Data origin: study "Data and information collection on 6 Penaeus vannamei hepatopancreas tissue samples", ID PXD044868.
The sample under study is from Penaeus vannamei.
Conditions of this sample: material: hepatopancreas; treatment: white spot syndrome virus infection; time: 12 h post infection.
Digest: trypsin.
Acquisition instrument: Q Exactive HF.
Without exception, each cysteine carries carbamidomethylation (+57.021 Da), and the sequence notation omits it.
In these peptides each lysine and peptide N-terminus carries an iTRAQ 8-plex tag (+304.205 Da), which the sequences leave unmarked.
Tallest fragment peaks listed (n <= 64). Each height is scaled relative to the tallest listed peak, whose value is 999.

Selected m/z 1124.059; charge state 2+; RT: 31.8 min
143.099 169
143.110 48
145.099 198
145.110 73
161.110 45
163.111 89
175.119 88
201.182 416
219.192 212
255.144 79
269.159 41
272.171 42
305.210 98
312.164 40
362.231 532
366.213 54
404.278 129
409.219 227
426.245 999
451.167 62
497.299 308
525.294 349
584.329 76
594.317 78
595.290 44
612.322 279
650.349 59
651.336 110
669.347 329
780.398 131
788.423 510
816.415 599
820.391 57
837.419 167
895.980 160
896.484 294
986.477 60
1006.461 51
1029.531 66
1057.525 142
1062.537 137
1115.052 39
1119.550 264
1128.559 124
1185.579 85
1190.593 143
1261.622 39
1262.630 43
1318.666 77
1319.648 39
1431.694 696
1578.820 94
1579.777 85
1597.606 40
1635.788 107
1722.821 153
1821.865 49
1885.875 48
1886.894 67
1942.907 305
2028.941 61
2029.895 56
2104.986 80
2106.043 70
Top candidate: GYSGFP(+15.99)GAAGPQGPAGEPGPR
Confidence in the match: 75%
Could also be: none of these, 25%
Fragment ions:
143.099 169 none
143.110 48 none
145.099 198 none
145.110 73 none
161.110 45 none
163.111 89 none
175.119 88 y(1)
201.182 416 none
219.192 212 none
255.144 79 y(2)-NH3
269.159 41 none
272.171 42 y(2)
305.210 98 intact tag
312.164 40 y(3)-NH3
362.231 532 b(1)
366.213 54 none
404.278 129 none
409.219 227 y(4)-NH3
426.245 999 y(4)
451.167 62 none
497.299 308 a(2)
525.294 349 b(2)
584.329 76 a(3)
594.317 78 b(3)-H2O
595.290 44 y(6)-NH3
612.322 279 b(3)
650.349 59 none
651.336 110 b(4)-H2O
669.347 329 b(4)
780.398 131 y(8)
788.423 510 a(5)
816.415 599 b(5)
820.391 57 y(9)-NH3
837.419 167 y(9)
895.980 160 none
896.484 294 none
986.477 60 b(7)
1006.461 51 none
1029.531 66 a(8)
1057.525 142 b(8)
1062.537 137 y(11)
1115.052 39 precursor-H2O^2
1119.550 264 y(12)
1128.559 124 b(9)
1185.579 85 b(10)
1190.593 143 y(13)
1261.622 39 y(14)
1262.630 43 y(14) 13C
1318.666 77 none
1319.648 39 none
1431.694 696 y(16)
1578.820 94 none
1579.777 85 none
1597.606 40 none
1635.788 107 b(15)
1722.821 153 y(19)
1821.865 49 b(17)
1885.875 48 y(20)
1886.894 67 y(20) 13C
1942.907 305 none
2028.941 61 none
2029.895 56 none
2104.986 80 none
2106.043 70 none